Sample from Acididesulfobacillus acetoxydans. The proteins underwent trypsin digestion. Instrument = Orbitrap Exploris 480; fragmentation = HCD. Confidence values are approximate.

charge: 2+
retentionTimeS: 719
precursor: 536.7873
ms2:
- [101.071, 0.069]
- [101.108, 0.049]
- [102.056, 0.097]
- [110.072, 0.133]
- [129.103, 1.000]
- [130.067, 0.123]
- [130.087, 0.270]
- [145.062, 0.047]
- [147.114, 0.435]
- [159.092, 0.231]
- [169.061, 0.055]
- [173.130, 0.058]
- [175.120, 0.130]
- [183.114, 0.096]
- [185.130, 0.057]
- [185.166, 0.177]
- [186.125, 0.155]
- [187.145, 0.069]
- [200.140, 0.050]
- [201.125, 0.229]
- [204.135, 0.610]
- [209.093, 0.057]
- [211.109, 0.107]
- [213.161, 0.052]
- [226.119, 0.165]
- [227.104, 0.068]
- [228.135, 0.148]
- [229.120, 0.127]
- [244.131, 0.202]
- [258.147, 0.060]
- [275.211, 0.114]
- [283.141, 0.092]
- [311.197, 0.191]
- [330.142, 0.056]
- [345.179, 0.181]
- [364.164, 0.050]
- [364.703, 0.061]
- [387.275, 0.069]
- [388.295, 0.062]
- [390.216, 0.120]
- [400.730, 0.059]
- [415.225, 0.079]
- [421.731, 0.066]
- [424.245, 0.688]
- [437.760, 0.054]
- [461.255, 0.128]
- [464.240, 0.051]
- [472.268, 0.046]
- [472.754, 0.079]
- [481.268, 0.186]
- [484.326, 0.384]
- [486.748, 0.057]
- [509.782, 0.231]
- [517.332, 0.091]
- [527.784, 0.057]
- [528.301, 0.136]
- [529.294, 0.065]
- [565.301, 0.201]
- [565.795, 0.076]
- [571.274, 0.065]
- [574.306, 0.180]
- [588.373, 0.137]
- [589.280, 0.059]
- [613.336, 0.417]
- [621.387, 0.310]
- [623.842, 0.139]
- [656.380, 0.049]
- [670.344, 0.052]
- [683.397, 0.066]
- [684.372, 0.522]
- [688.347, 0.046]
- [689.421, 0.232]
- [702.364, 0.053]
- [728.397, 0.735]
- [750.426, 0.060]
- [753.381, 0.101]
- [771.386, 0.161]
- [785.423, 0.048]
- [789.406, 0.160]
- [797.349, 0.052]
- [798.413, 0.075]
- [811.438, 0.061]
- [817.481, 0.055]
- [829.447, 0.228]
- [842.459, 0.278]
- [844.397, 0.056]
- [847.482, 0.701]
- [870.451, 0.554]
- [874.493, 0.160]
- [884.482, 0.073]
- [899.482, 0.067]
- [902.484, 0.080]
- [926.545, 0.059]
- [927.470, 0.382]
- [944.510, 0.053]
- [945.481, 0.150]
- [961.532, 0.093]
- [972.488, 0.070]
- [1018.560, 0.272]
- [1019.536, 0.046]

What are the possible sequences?
DKTPEDLVR (99%)

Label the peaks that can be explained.
y1 at 175.120, y3 at 387.275, y6 at 728.397, y6^2+ at 364.703, y7 at 829.447, y7^2+ at 415.225, b2 at 244.131, b3 at 345.179, b5 at 571.274, y5-H2O at 613.336, y7-H2O at 811.438, b2-H2O at 226.119, b2-NH3 at 227.104, p-H2O^2+ at 527.784, imm(K) at 101.108, imm(E) at 102.056

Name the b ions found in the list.
b2, b3 and b5.

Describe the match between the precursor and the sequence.
The theoretical value, m/z 536.7853, yields a relative error of +3.7 ppm.